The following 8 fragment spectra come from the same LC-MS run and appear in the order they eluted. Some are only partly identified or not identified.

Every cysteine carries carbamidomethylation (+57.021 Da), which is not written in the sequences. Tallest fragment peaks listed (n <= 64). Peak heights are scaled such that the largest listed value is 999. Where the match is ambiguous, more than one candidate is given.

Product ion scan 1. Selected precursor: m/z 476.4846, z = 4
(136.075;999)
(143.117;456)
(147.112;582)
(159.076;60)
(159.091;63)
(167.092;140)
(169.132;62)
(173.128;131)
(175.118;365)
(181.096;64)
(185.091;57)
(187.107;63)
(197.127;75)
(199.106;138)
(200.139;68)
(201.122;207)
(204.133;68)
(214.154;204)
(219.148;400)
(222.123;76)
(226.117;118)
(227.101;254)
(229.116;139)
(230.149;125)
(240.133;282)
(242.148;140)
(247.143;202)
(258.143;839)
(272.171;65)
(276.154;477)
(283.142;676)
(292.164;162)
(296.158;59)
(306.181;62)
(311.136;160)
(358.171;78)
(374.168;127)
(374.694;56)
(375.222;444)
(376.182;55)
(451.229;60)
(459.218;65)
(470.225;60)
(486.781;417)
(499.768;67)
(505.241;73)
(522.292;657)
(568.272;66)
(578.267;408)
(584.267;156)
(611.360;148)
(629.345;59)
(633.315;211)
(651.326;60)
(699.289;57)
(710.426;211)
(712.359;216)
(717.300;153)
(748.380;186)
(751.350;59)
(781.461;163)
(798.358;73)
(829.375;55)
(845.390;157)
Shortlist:
1) FYKEETKNDPEFVEK: 99%
From protein: Phosphoglycerate kinase (PGK1, Q9M7P7)
Taxon: Phaeodactylum tricornutum
Assigned peaks:
(136.075;999) (imm. Y)
(143.117;456) (unassigned)
(147.112;582) (y1)
(159.076;60) (unassigned)
(159.091;63) (unassigned)
(167.092;140) (unassigned)
(169.132;62) (unassigned)
(173.128;131) (unassigned)
(175.118;365) (unassigned)
(181.096;64) (unassigned)
(185.091;57) (unassigned)
(187.107;63) (unassigned)
(197.127;75) (unassigned)
(199.106;138) (internal-PE-CO)
(200.139;68) (unassigned)
(201.122;207) (internal-VE-CO)
(204.133;68) (unassigned)
(214.154;204) (unassigned)
(219.148;400) (internal-FV-CO)
(222.123;76) (unassigned)
(226.117;118) (unassigned)
(227.101;254) (internal-PE)
(229.116;139) (internal-VE)
(230.149;125) (internal-TK)
(240.133;282) (unassigned)
(242.148;140) (unassigned)
(247.143;202) (internal-FV)
(258.143;839) (y2-H2O)
(272.171;65) (unassigned)
(276.154;477) (y2)
(283.142;676) (a2)
(292.164;162) (internal-YK)
(296.158;59) (unassigned)
(306.181;62) (unassigned)
(311.136;160) (b2)
(358.171;78) (internal-KND)
(374.168;127) (internal-PEF)
(374.694;56) (y6++)
(375.222;444) (y3)
(376.182;55) (internal-EFV)
(451.229;60) (unassigned)
(459.218;65) (internal-TKND)
(470.225;60) (unassigned)
(486.781;417) (unassigned)
(499.768;67) (unassigned)
(505.241;73) (unassigned)
(522.292;657) (y4)
(568.272;66) (b4)
(578.267;408) (b9++)
(584.267;156) (unassigned)
(611.360;148) (unassigned)
(629.345;59) (unassigned)
(633.315;211) (y5-H2O)
(651.326;60) (y5)
(699.289;57) (unassigned)
(710.426;211) (unassigned)
(712.359;216) (unassigned)
(717.300;153) (unassigned)
(748.380;186) (y6)
(751.350;59) (unassigned)
(781.461;163) (unassigned)
(798.358;73) (b6)
(829.375;55) (unassigned)
(845.390;157) (y7-H2O)

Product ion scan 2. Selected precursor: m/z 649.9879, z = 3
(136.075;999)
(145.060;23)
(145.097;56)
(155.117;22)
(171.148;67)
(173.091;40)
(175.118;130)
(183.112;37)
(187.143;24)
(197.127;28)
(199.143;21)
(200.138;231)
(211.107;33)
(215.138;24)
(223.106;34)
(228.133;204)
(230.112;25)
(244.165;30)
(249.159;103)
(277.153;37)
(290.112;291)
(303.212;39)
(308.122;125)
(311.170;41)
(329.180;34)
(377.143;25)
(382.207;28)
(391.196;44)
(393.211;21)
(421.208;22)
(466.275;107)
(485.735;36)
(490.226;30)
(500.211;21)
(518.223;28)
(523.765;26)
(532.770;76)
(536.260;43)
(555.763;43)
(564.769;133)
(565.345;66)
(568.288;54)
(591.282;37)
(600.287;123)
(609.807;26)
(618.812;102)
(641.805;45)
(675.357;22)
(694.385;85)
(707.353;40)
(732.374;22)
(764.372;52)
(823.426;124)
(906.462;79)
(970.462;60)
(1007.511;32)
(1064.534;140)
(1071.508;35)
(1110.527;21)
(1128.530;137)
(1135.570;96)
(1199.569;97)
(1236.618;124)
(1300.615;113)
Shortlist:
1) GSYLNITAGTM[+15.9949]EEVYKR: 99%
From protein: Ribulose bisphosphate carboxylase large chain (rbcL, Q9TK52)
Taxon: Phaeodactylum tricornutum
Assigned peaks:
(136.075;999) (imm. Y)
(145.060;23) (b2)
(145.097;56) (internal-TA-CO)
(155.117;22) (unassigned)
(171.148;67) (unassigned)
(173.091;40) (internal-TA)
(175.118;130) (y1)
(183.112;37) (unassigned)
(187.143;24) (internal-IT-CO)
(197.127;28) (internal-IT-H2O)
(199.143;21) (unassigned)
(200.138;231) (internal-LN-CO)
(211.107;33) (unassigned)
(215.138;24) (internal-IT)
(223.106;34) (unassigned)
(228.133;204) (internal-LN)
(230.112;25) (internal-TAG)
(244.165;30) (unassigned)
(249.159;103) (internal-YL-CO)
(277.153;37) (internal-YL)
(290.112;291) (b3-H2O)
(303.212;39) (y2)
(308.122;125) (b3)
(311.170;41) (internal-NIT-H2O)
(329.180;34) (internal-NIT)
(377.143;25) (unassigned)
(382.207;28) (unassigned)
(391.196;44) (internal-YLN)
(393.211;21) (a4)
(421.208;22) (b4)
(466.275;107) (y3)
(485.735;36) (y7++)
(490.226;30) (unassigned)
(500.211;21) (unassigned)
(518.223;28) (b5-NH3)
(523.765;26) (unassigned)
(532.770;76) (y9-CH4SO++)
(536.260;43) (y8++)
(555.763;43) (y9-H2O++)
(564.769;133) (y9++)
(565.345;66) (y4)
(568.288;54) (y10-CH4SO++)
(591.282;37) (y10-H2O++)
(600.287;123) (y10++)
(609.807;26) (unassigned)
(618.812;102) (unassigned)
(641.805;45) (y11-H2O++)
(675.357;22) (y12-CH4SO++)
(694.385;85) (y5)
(707.353;40) (y12++)
(732.374;22) (y13-CH4SO++)
(764.372;52) (y13++)
(823.426;124) (y6)
(906.462;79) (y7-CH4SO)
(970.462;60) (y7)
(1007.511;32) (y8-CH4SO)
(1064.534;140) (y9-CH4SO)
(1071.508;35) (y8)
(1110.527;21) (y9-H2O)
(1128.530;137) (y9)
(1135.570;96) (y10-CH4SO)
(1199.569;97) (y10)
(1236.618;124) (y11-CH4SO)
(1300.615;113) (y11)

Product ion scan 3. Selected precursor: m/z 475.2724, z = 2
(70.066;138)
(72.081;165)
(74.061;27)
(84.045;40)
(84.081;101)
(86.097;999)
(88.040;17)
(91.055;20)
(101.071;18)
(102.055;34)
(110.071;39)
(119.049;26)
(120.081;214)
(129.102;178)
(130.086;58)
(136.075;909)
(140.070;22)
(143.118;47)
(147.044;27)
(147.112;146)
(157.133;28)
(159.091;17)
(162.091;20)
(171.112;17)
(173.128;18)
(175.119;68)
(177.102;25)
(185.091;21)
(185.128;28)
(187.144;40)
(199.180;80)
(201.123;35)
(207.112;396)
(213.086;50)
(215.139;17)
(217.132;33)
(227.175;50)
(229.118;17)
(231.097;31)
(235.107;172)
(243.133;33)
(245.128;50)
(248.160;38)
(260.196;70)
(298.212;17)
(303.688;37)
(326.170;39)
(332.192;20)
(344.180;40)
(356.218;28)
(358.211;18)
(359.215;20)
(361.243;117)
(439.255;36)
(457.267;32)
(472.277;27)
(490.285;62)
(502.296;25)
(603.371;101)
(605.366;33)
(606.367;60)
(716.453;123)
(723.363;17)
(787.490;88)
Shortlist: unassigned

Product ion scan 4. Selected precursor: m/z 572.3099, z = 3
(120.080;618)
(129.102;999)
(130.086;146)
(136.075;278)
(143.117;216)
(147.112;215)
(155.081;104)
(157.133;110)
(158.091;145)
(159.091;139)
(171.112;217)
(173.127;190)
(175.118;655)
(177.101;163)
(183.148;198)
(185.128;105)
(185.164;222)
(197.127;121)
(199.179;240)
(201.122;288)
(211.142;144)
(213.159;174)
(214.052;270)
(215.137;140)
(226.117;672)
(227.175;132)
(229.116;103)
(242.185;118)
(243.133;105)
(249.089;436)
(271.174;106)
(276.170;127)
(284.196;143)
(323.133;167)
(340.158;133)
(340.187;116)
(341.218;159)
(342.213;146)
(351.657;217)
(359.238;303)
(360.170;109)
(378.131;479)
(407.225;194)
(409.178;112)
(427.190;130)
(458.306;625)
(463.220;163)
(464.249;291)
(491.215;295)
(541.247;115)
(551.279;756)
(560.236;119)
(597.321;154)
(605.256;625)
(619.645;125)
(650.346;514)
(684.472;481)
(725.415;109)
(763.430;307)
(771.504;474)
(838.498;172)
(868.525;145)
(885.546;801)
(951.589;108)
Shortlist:
1) TM[+15.9949]EINPQNSIIVALR: 99%
From protein: Histidine kinase/HSP90-like ATPase domain-containing protein (PHATRDRAFT_55230, B7GES3)
Taxon: Phaeodactylum tricornutum
Assigned peaks:
(120.080;618) (unassigned)
(129.102;999) (unassigned)
(130.086;146) (unassigned)
(136.075;278) (unassigned)
(143.117;216) (unassigned)
(147.112;215) (unassigned)
(155.081;104) (unassigned)
(157.133;110) (unassigned)
(158.091;145) (y1-NH3)
(159.091;139) (unassigned)
(171.112;217) (unassigned)
(173.127;190) (unassigned)
(175.118;655) (y1)
(177.101;163) (unassigned)
(183.148;198) (unassigned)
(185.128;105) (unassigned)
(185.164;222) (unassigned)
(197.127;121) (unassigned)
(199.179;240) (unassigned)
(201.122;288) (unassigned)
(211.142;144) (unassigned)
(213.159;174) (unassigned)
(214.052;270) (unassigned)
(215.137;140) (unassigned)
(226.117;672) (unassigned)
(227.175;132) (unassigned)
(229.116;103) (unassigned)
(242.185;118) (unassigned)
(243.133;105) (unassigned)
(249.089;436) (b2)
(271.174;106) (y2-NH3)
(276.170;127) (unassigned)
(284.196;143) (internal-IVA)
(323.133;167) (unassigned)
(340.158;133) (internal-NPQ)
(340.187;116) (unassigned)
(341.218;159) (unassigned)
(342.213;146) (y3-NH3)
(351.657;217) (unassigned)
(359.238;303) (y3)
(360.170;109) (unassigned)
(378.131;479) (b3)
(407.225;194) (unassigned)
(409.178;112) (unassigned)
(427.190;130) (internal-PQNS)
(458.306;625) (y4)
(463.220;163) (a4)
(464.249;291) (unassigned)
(491.215;295) (b4)
(541.247;115) (unassigned)
(551.279;756) (unassigned)
(560.236;119) (unassigned)
(597.321;154) (unassigned)
(605.256;625) (b5)
(619.645;125) (unassigned)
(650.346;514) (unassigned)
(684.472;481) (y6)
(725.415;109) (unassigned)
(763.430;307) (unassigned)
(771.504;474) (y7)
(838.498;172) (unassigned)
(868.525;145) (y8-NH3)
(885.546;801) (y8)
(951.589;108) (unassigned)

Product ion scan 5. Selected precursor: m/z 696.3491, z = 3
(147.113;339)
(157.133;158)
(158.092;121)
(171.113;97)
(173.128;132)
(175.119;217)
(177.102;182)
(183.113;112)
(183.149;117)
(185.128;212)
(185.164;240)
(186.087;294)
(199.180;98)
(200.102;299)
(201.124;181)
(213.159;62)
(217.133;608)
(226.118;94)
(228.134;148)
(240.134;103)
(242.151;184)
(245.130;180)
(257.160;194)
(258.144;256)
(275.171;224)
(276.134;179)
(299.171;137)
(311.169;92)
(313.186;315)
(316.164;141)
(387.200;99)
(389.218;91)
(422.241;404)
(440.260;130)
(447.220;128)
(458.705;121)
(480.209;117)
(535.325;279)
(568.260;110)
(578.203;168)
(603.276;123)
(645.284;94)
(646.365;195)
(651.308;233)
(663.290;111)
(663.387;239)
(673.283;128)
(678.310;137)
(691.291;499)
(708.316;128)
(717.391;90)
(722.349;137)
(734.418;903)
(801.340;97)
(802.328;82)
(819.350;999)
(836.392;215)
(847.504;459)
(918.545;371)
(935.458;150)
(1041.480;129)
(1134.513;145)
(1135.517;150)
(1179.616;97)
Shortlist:
1) ANLASTYVNAFVNAGFGQDK: 80%
2) ANLASTYVNAFVNAGFGDQK: 10%
The order of two neighbouring residues is in doubt.
Assigned peaks (top candidate):
(147.113;339) (y1)
(157.133;158) (unassigned)
(158.092;121) (a2)
(171.113;97) (unassigned)
(173.128;132) (unassigned)
(175.119;217) (unassigned)
(177.102;182) (unassigned)
(183.113;112) (unassigned)
(183.149;117) (unassigned)
(185.128;212) (unassigned)
(185.164;240) (unassigned)
(186.087;294) (b2)
(199.180;98) (unassigned)
(200.102;299) (unassigned)
(201.124;181) (unassigned)
(213.159;62) (unassigned)
(217.133;608) (unassigned)
(226.118;94) (unassigned)
(228.134;148) (unassigned)
(240.134;103) (unassigned)
(242.151;184) (unassigned)
(245.130;180) (unassigned)
(257.160;194) (unassigned)
(258.144;256) (unassigned)
(275.171;224) (unassigned)
(276.134;179) (internal-AGF)
(299.171;137) (b3)
(311.169;92) (unassigned)
(313.186;315) (unassigned)
(316.164;141) (unassigned)
(387.200;99) (unassigned)
(389.218;91) (unassigned)
(422.241;404) (unassigned)
(440.260;130) (unassigned)
(447.220;128) (y4)
(458.705;121) (unassigned)
(480.209;117) (unassigned)
(535.325;279) (unassigned)
(568.260;110) (unassigned)
(578.203;168) (unassigned)
(603.276;123) (unassigned)
(645.284;94) (unassigned)
(646.365;195) (unassigned)
(651.308;233) (y6)
(663.290;111) (unassigned)
(663.387;239) (unassigned)
(673.283;128) (unassigned)
(678.310;137) (unassigned)
(691.291;499) (unassigned)
(708.316;128) (unassigned)
(717.391;90) (unassigned)
(722.349;137) (y7)
(734.418;903) (unassigned)
(801.340;97) (unassigned)
(802.328;82) (unassigned)
(819.350;999) (unassigned)
(836.392;215) (y8)
(847.504;459) (unassigned)
(918.545;371) (unassigned)
(935.458;150) (y9)
(1041.480;129) (unassigned)
(1134.513;145) (unassigned)
(1135.517;150) (unassigned)
(1179.616;97) (unassigned)

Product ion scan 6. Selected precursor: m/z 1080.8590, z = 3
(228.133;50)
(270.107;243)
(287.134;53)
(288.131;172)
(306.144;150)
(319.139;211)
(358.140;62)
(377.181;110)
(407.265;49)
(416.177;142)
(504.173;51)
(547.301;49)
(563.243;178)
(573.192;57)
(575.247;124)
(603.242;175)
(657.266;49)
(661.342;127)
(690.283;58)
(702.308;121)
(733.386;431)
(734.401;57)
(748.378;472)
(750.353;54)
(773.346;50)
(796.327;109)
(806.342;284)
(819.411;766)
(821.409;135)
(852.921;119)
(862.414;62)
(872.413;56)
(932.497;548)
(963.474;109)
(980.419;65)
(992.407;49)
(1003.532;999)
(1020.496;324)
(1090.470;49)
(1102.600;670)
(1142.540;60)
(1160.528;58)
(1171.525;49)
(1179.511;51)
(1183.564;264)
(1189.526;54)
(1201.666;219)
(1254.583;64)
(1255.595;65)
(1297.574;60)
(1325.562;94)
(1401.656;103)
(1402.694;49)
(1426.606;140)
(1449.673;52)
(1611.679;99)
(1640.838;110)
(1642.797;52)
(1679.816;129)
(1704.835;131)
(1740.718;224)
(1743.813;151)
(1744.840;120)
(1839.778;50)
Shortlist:
1) ASFAPMEQGNGVFLSPDGSM[+15.9949]VVAIASNCLVR: 90%
From protein: Uncharacterized protein (PTTT1_LOCUS47376, A0A8J9XBX1)
Taxon: Phaeodactylum tricornutum
Assigned peaks:
(228.133;50) (unassigned)
(270.107;243) (internal-PDG)
(287.134;53) (unassigned)
(288.131;172) (b3-H2O)
(306.144;150) (b3)
(319.139;211) (unassigned)
(358.140;62) (internal-PME)
(377.181;110) (b4)
(407.265;49) (unassigned)
(416.177;142) (unassigned)
(504.173;51) (internal-PDGSM[+15.9949])
(547.301;49) (y4)
(563.243;178) (unassigned)
(573.192;57) (unassigned)
(575.247;124) (unassigned)
(603.242;175) (internal-PDGSM[+15.9949]V)
(657.266;49) (internal-PMEQGN)
(661.342;127) (y5)
(690.283;58) (unassigned)
(702.308;121) (unassigned)
(733.386;431) (unassigned)
(734.401;57) (unassigned)
(748.378;472) (y6)
(750.353;54) (unassigned)
(773.346;50) (unassigned)
(796.327;109) (unassigned)
(806.342;284) (unassigned)
(819.411;766) (y7)
(821.409;135) (unassigned)
(852.921;119) (y16++)
(862.414;62) (unassigned)
(872.413;56) (unassigned)
(932.497;548) (y8)
(963.474;109) (unassigned)
(980.419;65) (unassigned)
(992.407;49) (unassigned)
(1003.532;999) (y9)
(1020.496;324) (unassigned)
(1090.470;49) (unassigned)
(1102.600;670) (y10)
(1142.540;60) (unassigned)
(1160.528;58) (unassigned)
(1171.525;49) (b12-H2O)
(1179.511;51) (unassigned)
(1183.564;264) (unassigned)
(1189.526;54) (b12)
(1201.666;219) (y11)
(1254.583;64) (unassigned)
(1255.595;65) (unassigned)
(1297.574;60) (unassigned)
(1325.562;94) (unassigned)
(1401.656;103) (unassigned)
(1402.694;49) (unassigned)
(1426.606;140) (unassigned)
(1449.673;52) (b14)
(1611.679;99) (unassigned)
(1640.838;110) (y16-CH4SO)
(1642.797;52) (unassigned)
(1679.816;129) (unassigned)
(1704.835;131) (y16)
(1740.718;224) (unassigned)
(1743.813;151) (unassigned)
(1744.840;120) (unassigned)
(1839.778;50) (unassigned)

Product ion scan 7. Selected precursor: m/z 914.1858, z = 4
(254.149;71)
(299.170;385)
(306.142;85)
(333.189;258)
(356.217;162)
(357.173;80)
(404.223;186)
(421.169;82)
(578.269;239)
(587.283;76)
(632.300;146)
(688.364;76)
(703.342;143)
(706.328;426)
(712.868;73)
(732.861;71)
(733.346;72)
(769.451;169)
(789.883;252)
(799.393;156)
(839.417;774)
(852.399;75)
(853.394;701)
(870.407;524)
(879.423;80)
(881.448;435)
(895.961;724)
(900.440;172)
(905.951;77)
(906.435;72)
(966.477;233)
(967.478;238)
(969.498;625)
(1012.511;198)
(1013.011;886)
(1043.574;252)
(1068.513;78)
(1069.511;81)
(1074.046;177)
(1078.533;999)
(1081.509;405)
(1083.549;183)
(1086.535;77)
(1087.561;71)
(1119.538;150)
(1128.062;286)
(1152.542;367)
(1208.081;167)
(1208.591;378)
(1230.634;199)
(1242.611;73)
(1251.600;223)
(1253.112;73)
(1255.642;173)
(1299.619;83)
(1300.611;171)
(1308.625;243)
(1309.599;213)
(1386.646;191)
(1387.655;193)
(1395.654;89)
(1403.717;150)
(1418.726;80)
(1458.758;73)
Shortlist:
1) INAFNAAYGTESCVMSFIVNRPSNEPGFYLER: 90%
From protein: Multifunctional fusion protein (rbcS, Q9TK51)
Taxon: Phaeodactylum tricornutum
Assigned peaks:
(254.149;71) (unassigned)
(299.170;385) (b3)
(306.142;85) (internal-AAY)
(333.189;258) (unassigned)
(356.217;162) (unassigned)
(357.173;80) (unassigned)
(404.223;186) (unassigned)
(421.169;82) (unassigned)
(578.269;239) (unassigned)
(587.283;76) (unassigned)
(632.300;146) (unassigned)
(688.364;76) (unassigned)
(703.342;143) (unassigned)
(706.328;426) (unassigned)
(712.868;73) (unassigned)
(732.861;71) (y12++)
(733.346;72) (unassigned)
(769.451;169) (unassigned)
(789.883;252) (y13++)
(799.393;156) (unassigned)
(839.417;774) (y14++)
(852.399;75) (unassigned)
(853.394;701) (unassigned)
(870.407;524) (unassigned)
(879.423;80) (unassigned)
(881.448;435) (y7)
(895.961;724) (y15++)
(900.440;172) (unassigned)
(905.951;77) (unassigned)
(906.435;72) (unassigned)
(966.477;233) (unassigned)
(967.478;238) (unassigned)
(969.498;625) (y16++)
(1012.511;198) (unassigned)
(1013.011;886) (y17++)
(1043.574;252) (unassigned)
(1068.513;78) (unassigned)
(1069.511;81) (y18-H2O++)
(1074.046;177) (unassigned)
(1078.533;999) (y18++)
(1081.509;405) (unassigned)
(1083.549;183) (unassigned)
(1086.535;77) (unassigned)
(1087.561;71) (unassigned)
(1119.538;150) (y19-NH3++)
(1128.062;286) (y19++)
(1152.542;367) (b11)
(1208.081;167) (y20++)
(1208.591;378) (y20++ M+1)
(1230.634;199) (unassigned)
(1242.611;73) (y21-H2O++)
(1251.600;223) (y21++)
(1253.112;73) (unassigned)
(1255.642;173) (unassigned)
(1299.619;83) (unassigned)
(1300.611;171) (unassigned)
(1308.625;243) (y11)
(1309.599;213) (unassigned)
(1386.646;191) (y24-NH3++)
(1387.655;193) (unassigned)
(1395.654;89) (unassigned)
(1403.717;150) (unassigned)
(1418.726;80) (unassigned)
(1458.758;73) (unassigned)

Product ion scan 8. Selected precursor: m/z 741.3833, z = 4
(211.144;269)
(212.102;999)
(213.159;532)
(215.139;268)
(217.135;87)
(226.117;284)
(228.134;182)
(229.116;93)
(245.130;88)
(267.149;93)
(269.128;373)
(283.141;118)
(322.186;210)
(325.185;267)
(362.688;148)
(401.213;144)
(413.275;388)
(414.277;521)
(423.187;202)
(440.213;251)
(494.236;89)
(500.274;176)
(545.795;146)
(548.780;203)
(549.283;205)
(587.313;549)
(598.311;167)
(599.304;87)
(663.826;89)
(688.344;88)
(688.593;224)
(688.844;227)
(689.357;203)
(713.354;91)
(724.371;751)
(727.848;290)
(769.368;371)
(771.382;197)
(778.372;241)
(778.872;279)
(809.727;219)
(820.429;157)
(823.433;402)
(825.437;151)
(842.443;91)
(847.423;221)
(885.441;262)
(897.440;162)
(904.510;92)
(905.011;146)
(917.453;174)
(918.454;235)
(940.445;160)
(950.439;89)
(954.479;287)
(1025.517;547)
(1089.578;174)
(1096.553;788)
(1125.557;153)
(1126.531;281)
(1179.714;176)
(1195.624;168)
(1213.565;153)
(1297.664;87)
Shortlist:
1) VIPNLDVFRPADAEETVAAMVHSVTH[+15.9949]K: 90%
From protein: Transketolase (PTTT1_LOCUS46362, A0A8J9SVE5)
Taxon: Phaeodactylum tricornutum
Assigned peaks:
(211.144;269) (unassigned)
(212.102;999) (unassigned)
(213.159;532) (b2)
(215.139;268) (unassigned)
(217.135;87) (unassigned)
(226.117;284) (unassigned)
(228.134;182) (unassigned)
(229.116;93) (unassigned)
(245.130;88) (unassigned)
(267.149;93) (unassigned)
(269.128;373) (unassigned)
(283.141;118) (y2-NH3)
(322.186;210) (unassigned)
(325.185;267) (internal-IPN)
(362.688;148) (y6++)
(401.213;144) (y3)
(413.275;388) (unassigned)
(414.277;521) (unassigned)
(423.187;202) (unassigned)
(440.213;251) (internal-PNLD)
(494.236;89) (unassigned)
(500.274;176) (y4)
(545.795;146) (unassigned)
(548.780;203) (y10++)
(549.283;205) (y10++ M+1)
(587.313;549) (y5)
(598.311;167) (y11++)
(599.304;87) (unassigned)
(663.826;89) (unassigned)
(688.344;88) (y25++++)
(688.593;224) (y25++++ M+1)
(688.844;227) (y25++++ M+2)
(689.357;203) (unassigned)
(713.354;91) (y13++)
(724.371;751) (y6)
(727.848;290) (unassigned)
(769.368;371) (y14-NH3++)
(771.382;197) (unassigned)
(778.372;241) (unassigned)
(778.872;279) (unassigned)
(809.727;219) (unassigned)
(820.429;157) (unassigned)
(823.433;402) (y7)
(825.437;151) (unassigned)
(842.443;91) (unassigned)
(847.423;221) (unassigned)
(885.441;262) (unassigned)
(897.440;162) (unassigned)
(904.510;92) (unassigned)
(905.011;146) (unassigned)
(917.453;174) (y25+++)
(918.454;235) (unassigned)
(940.445;160) (unassigned)
(950.439;89) (unassigned)
(954.479;287) (y8)
(1025.517;547) (y9)
(1089.578;174) (unassigned)
(1096.553;788) (y10)
(1125.557;153) (unassigned)
(1126.531;281) (unassigned)
(1179.714;176) (unassigned)
(1195.624;168) (y11)
(1213.565;153) (unassigned)
(1297.664;87) (unassigned)

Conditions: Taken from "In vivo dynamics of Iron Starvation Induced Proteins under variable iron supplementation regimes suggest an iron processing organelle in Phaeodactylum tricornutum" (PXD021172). This sample is of Phaeodactylum tricornutum origin. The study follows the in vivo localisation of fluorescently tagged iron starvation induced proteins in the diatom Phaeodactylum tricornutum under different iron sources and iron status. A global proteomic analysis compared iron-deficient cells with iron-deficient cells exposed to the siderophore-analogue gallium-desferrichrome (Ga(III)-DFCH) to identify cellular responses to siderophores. Recorded for this sample: material: cells. Digestion: trypsin. Which instrument? Q Exactive Plus.